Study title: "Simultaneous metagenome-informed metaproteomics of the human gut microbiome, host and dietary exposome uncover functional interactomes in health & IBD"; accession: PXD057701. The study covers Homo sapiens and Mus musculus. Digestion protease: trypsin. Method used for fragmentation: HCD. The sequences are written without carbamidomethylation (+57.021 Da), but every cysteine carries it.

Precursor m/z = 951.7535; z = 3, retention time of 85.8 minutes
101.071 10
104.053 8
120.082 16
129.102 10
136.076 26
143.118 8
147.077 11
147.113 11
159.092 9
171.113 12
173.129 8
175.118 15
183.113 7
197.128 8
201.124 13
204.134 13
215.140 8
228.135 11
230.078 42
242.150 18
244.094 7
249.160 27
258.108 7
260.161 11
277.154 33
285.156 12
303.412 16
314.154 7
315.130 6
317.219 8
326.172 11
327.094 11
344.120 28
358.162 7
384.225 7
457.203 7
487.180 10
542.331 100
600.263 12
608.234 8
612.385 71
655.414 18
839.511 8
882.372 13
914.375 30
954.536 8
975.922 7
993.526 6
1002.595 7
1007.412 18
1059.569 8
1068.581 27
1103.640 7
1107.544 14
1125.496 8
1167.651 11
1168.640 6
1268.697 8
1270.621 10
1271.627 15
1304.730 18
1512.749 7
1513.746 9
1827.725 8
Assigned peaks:
b2	230.078
y15++	914.375
b3	344.120
y16++	1007.412
immonium F	120.082
y1	175.118
y15-CH4SO++	882.372
int NLG	285.156
y4	600.263
b3-NH3	327.094
int PLD	326.172
int LGG	228.135
immonium Q	101.071
immonium W	159.092
y15	1827.725
immonium M	104.053
y9	1125.496
b4	457.203
Candidate peptides:
  DNNLGGAVVWPLDM[Oxidation]DDFSGSFCHQR (fairly high)
Modified residues: oxidation on M14; Chemical formula: C122H177N35O41S2; Theoretical neutral mass: 2852.2283 Da; Error: +3.6 ppm; Cleavages seen: 8 of 24; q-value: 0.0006; Protein match: Chitinase-like protein 3 (Chil3, O35744); Location: 351-375; Protein's organism: Mus musculus; Neutral mass: 2852.239 Da; Residues the ladder does not order: D1-N2, G5-V9, P11-D16, F17-F21, C22-Q24
Probable second peptide in the scan: LYIDETVNDNIPLNLR (2+, m/z 951.51): b2 277.154, y5 612.385, y7 839.511, y8 954.536, y9 1068.581, y10 1167.651, y11 1268.697